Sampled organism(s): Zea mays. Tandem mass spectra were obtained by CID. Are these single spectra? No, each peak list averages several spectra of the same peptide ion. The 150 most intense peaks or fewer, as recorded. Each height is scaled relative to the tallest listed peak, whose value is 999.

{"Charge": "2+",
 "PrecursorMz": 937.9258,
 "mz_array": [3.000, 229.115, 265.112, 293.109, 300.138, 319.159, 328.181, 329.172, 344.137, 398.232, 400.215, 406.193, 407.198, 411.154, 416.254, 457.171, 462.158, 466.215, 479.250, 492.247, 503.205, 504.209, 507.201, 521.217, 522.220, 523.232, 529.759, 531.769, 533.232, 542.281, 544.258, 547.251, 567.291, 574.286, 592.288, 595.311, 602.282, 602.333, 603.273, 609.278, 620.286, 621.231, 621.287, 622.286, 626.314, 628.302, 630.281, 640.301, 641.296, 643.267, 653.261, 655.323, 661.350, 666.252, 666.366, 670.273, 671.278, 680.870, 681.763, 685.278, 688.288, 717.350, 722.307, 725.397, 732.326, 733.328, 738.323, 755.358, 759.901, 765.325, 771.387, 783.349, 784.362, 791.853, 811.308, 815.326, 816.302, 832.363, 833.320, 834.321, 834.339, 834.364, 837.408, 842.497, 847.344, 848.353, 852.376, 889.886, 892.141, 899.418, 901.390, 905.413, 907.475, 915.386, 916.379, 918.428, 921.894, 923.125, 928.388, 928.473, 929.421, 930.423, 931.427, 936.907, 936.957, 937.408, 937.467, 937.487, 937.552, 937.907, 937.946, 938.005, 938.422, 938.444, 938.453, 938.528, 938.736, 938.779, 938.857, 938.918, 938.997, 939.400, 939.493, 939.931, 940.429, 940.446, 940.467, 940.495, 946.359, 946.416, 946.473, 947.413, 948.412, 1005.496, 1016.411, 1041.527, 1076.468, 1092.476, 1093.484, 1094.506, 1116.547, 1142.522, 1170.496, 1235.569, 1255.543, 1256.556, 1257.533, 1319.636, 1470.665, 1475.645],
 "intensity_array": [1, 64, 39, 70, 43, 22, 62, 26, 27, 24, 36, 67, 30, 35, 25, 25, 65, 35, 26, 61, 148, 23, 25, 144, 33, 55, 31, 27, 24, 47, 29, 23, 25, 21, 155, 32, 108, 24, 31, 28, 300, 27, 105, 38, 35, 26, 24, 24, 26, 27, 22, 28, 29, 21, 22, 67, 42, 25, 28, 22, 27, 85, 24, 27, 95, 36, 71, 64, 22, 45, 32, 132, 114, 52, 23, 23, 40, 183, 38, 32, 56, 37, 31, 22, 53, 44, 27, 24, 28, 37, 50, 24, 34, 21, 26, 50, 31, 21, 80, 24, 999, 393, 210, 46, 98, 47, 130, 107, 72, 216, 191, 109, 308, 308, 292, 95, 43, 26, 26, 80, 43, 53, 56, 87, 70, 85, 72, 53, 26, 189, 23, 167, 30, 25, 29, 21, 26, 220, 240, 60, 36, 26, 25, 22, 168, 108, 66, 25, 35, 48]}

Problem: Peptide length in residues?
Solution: 15 residues in total.

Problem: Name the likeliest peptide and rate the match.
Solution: EYLDVYYPN(deam)DGELQR
Estimated confidence: firm, 99%

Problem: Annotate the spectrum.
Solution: 229.115 internal LD, 265.112 a2, 293.109 b2, 328.181 internal LDV, 406.193 b3, 407.198 b3 isotope, 416.254 y3, 503.205 b4-H2O, 504.209 b4-H2O isotope, 521.217 b4, 522.220 b4 isotope, 592.288 a5, 602.282 b5-H2O, 602.333 y5, 620.286 b5, 621.287 b5 isotope, 622.286 b5 2nd isotope, 717.350 y6, 755.358 a6, 765.325 b6-H2O, 783.349 b6, 784.362 b6 isotope, 791.853 y13++, 815.326 y7-NH3, 832.363 y7, 928.388 b7-H2O, 929.421 y8, 930.423 y8 isotope, 931.427 y8 2nd isotope, 937.907 p++, 938.422 p++ isotope, 946.416 b7, 947.413 b7 isotope, 948.412 b7 2nd isotope, 1092.476 y9, 1093.484 y9 isotope, 1255.543 y10, 1256.556 y10 isotope

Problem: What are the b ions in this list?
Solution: b2, b3, b4, b5, b6 and b7.

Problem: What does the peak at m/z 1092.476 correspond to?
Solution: The ion y9 gives the peak at m/z 1092.476; it corresponds to the last 9 residues (YPNDGELQR), charge 1+.

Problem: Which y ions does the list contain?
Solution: y3, y5, y6, y7, y8, y9, y10 and y13.